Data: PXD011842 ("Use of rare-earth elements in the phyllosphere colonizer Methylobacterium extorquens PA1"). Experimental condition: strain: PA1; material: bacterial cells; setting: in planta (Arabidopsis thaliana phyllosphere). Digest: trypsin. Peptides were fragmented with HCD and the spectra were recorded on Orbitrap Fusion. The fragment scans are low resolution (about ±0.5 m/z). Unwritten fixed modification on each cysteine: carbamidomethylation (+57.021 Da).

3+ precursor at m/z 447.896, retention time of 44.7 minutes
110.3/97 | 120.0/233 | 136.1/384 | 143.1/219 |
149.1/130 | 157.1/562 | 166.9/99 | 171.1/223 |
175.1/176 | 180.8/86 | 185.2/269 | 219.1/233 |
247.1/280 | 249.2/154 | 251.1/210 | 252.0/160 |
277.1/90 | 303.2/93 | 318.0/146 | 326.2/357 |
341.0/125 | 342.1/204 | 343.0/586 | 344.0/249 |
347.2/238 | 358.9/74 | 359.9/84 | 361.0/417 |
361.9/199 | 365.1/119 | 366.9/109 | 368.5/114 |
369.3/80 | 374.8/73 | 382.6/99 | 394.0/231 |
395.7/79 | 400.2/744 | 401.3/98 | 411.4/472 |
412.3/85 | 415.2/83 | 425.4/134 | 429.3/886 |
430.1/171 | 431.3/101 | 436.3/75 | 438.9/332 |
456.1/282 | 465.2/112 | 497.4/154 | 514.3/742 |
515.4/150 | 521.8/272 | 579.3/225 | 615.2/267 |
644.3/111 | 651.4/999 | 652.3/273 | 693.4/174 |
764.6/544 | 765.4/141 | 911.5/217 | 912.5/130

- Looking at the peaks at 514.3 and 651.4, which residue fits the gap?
  The gap comes to 137.1. The residue that fits is histidine (H), residue mass 137.1.

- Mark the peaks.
  - imm F, 120.0
- a2 or y1-H2O, 157.1
- y1, 175.1
- b2, 185.2
- y2, 303.2
- y5++, 326.2
- y3, 400.2
- y3 13C, 401.3
- y4, 514.3
- y4 13C, 515.4
- y8++, 521.8
- y9++, 579.3
- y5, 651.4
- y5 13C, 652.3
- y6, 764.6
- y7, 911.5
- y7 13C, 912.5

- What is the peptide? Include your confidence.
  LADMFLHNPQR (99%)

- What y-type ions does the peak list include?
  y1, y2, y3, y4, y5, y6, y7, y8 and y9.

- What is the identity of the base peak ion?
  The peak at m/z 651.4 is the ion y5, which here means the last 5 residues (HNPQR), charge 1+.